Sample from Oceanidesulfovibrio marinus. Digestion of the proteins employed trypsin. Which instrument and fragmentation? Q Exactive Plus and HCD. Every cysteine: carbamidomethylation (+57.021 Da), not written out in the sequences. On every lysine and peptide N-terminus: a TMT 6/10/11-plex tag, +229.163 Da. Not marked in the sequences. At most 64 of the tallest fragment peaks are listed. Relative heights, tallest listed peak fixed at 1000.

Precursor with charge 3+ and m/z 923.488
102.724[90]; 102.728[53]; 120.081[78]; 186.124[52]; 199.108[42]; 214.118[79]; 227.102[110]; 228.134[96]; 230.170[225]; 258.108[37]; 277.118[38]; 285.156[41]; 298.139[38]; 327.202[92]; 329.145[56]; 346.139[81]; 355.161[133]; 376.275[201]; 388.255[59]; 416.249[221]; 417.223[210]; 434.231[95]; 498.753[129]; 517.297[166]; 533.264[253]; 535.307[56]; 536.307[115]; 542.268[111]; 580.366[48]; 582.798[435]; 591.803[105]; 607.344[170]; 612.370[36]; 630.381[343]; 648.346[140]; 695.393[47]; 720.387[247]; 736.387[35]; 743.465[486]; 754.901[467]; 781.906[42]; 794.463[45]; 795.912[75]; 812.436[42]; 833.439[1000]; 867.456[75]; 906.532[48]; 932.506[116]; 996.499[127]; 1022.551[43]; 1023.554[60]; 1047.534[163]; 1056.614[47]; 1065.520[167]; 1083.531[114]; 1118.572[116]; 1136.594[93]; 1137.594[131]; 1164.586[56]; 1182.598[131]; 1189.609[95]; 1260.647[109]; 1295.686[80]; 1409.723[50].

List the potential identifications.
SFAGQFESVLNVAAADVPEACK
Probability correct: 99%

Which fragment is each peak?
833.439: y5 | 720.387: b5 | 230.170: intact tag | 417.223: y5^2+ | 376.275: y1 | 607.344: y3 | 1065.520: b8-H2O | 517.297: b3-H2O | 1047.534: y7 | 1182.598: b9 | 996.499: b7 | 1118.572: y8 | 932.506: y6 | 536.307: y2 | 1083.531: b8 | 227.102: PE internal | 1260.647: y10 | 228.134: LN internal | 1189.609: y9 | 327.202: VLN internal | 1295.686: b10 | 214.118: NV internal | 120.081: imm F | 867.456: b6 | 1164.586: b9-H2O | 329.145: AAAD internal | 535.307: b3 | 186.124: NV-CO internal | 1409.723: b11 | 199.108: PE-CO internal | 285.156: NVA internal | 298.139: PEA internal | 277.118: FE internal | 258.108: AAD internal | 736.387: y4